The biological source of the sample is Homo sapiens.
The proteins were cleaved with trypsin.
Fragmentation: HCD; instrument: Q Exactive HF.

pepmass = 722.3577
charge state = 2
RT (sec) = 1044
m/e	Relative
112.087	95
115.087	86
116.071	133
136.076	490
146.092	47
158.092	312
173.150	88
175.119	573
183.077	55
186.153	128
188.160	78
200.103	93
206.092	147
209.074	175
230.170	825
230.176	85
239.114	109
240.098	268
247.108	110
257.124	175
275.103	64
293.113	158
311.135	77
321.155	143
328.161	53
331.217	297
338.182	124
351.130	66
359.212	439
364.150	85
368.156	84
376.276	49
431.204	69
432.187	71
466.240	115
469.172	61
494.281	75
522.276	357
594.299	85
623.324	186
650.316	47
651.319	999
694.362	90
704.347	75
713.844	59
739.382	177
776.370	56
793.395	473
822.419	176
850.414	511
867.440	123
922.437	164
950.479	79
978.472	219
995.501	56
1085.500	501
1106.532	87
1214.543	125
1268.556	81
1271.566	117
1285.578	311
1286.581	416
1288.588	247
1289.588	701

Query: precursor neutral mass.
(m/z − 1.00728) × 2 = 1442.701 Da.

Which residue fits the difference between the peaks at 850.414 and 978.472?
The residue mass of glutamine (Q) is 128.059, which matches the gap of 128.058.

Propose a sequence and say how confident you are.
1) [+229.1629]-EYEAQQQYR (secure, 99%)

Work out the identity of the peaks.
y(1) at 175.119; y(2) at 338.182; y(3) at 466.240; y(4) at 594.299; y(6) at 793.395; y(7) at 922.437; y(8) at 1085.500; b(1) at 359.212; b(2) at 522.276; b(3) at 651.319; b(5) at 850.414; b(6) at 978.472; b(7) at 1106.532; y(1)-NH3 at 158.092; y(2)-NH3 at 321.155; y(6)-NH3 at 776.370; b(4)-H2O at 704.347; a(1) at 331.217; a(2) at 494.281; a(3) at 623.324; a(5) at 822.419; a(6) at 950.479; precursor-NH3 2+ at 713.844; internal-AQ at 200.103; internal-QQ at 257.124; internal-YE-H2O at 275.103; internal-YE at 293.113; internal-AQQ at 328.161; internal-YEA at 364.150; imm(R-NH3) at 112.087; imm(Y) at 136.076; tag ion at 230.170

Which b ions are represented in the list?
b1, b2, b3, b5, b6 and b7.

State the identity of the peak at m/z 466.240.
The ion y(3) gives the peak at m/z 466.240; it corresponds to the last 3 residues (QYR), charge 1+.

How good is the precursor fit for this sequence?
From the calculated m/z, 722.3569, an error of +1.1 ppm follows.

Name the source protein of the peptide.
ATP-binding cassette sub-family F member 3 (ABCF3, Q9NUQ8), residues 426 to 434.